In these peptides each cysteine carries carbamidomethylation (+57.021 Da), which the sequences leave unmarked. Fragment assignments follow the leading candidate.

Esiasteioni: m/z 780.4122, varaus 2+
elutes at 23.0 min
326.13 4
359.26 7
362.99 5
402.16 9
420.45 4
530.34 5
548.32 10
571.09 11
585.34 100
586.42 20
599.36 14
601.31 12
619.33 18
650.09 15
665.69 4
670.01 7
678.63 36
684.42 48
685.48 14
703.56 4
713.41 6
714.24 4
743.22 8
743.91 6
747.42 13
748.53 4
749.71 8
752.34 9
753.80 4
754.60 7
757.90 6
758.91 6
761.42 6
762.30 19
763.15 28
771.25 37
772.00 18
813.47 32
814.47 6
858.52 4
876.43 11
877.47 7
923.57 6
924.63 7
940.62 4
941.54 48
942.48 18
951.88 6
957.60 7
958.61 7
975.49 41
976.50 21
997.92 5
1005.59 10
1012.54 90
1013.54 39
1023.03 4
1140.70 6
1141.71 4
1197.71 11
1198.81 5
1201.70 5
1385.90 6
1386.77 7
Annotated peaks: y3 (359.26), y5 (585.34), y6 (684.42), y7 (813.47), y8 (941.54), y9 (1012.54), y10 (1140.70), y10^2 (571.09), y11 (1197.71), y11^2 (599.36), y12^2 (650.09), y13^2 (678.63), y14^2 (752.34), b6 (548.32), b7 (619.33), b8 (747.42), b9 (876.43), b10 (975.49), b12 (1201.70), y8-H2O (923.57), b5-H2O (402.16), b6-H2O (530.34), b7-H2O (601.31), b9-H2O (858.52), b10-H2O (957.60), prec-H2O^2 (771.25), y5 13C (586.42), y6 13C (685.48), b8 13C (748.53), y7 13C (814.47), b9 13C (877.47), y8 13C (942.48), b10 13C (976.50), y9 13C (1013.54), y10 13C (1141.71), y11 13C (1198.81)
Matches:
  GFGTGKAQEVPEAIR, 0.99
PTMs: none; Elemental formula: C68H110N20O22; Theoretical neutral mass: 1558.8104 Da; Mass error: -0.3 ppm; Explained intensity: 78%; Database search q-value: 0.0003; Species: Bacillus subtilis

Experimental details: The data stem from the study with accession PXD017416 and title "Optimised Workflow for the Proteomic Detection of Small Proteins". Organism of origin: Bacillus subtilis subsp. subtilis str. 168. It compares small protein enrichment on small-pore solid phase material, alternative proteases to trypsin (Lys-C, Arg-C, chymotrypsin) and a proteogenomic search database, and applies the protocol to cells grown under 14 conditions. Digestion enzyme: trypsin. Fragmentation used: CID. MS2 resolution: low (0.5 m/z tolerance).